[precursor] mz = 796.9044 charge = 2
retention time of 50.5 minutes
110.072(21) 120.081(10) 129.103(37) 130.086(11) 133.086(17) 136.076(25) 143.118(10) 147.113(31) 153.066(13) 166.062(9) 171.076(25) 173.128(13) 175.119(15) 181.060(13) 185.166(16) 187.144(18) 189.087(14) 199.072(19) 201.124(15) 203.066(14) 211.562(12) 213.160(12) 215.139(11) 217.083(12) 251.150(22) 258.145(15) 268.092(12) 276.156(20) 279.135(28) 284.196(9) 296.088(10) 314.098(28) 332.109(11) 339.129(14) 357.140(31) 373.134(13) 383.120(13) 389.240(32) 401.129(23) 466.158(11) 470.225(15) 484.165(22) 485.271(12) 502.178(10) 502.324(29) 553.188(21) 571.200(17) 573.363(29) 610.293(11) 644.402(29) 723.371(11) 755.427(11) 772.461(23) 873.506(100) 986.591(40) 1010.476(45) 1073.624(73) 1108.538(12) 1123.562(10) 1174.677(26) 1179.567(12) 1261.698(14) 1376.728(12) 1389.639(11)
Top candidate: ESN[Deamidated]STSLTQAALLEK
Certainty: very high, 99%
Chemical formula: C66H113N17O28
Bonds covered: 13 of 14
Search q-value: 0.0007
Neutral mass: 1591.794 Da
Assigned peaks:
ion	m/z
y1 +K	147.113
y2 +E	276.156
y3 +L	389.240
y4 +L	502.324
y5 +A	573.363
y6 +A	644.402
y7 +Q	772.461
y8 +T	873.506
y9 +L	986.591
y10 +S	1073.624
y11 +T	1174.677
y12 +S	1261.698
y13 +N[Deamidated]	1376.728
b2 +ES	217.083
b3 +N[Deamidated]	332.109
y1-H2O	129.103
y1-NH3	130.086
y2-H2O	258.145
y7-NH3	755.427
b2-H2O	199.072
b3-H2O	314.098
b4-H2O	401.129
b5-H2O	502.178
a2	189.087
internal SL-CO	173.128
internal LT-CO	187.144
internal SL	201.124
internal SN[Deamidated]	203.066
internal LT	215.139

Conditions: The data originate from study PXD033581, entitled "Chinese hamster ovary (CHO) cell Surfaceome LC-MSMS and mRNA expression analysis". Organism(s): Cricetulus griseus. Cell surface glycans oxidised with periodate, labelled with biocytin hydrazide; lysis, trypsin digestion, streptavidin capture of glycopeptides, PNGaseF release; nano-LC-ESI-MS/MS on Q Exactive HF-X. Sample conditions: strain: CHO cells; material: cells; extract: cell surface capture N-glycopeptides (biotin hydrazide, streptavidin, PNGaseF release). The digesting enzyme was trypsin. Instrument = Q Exactive HF-X.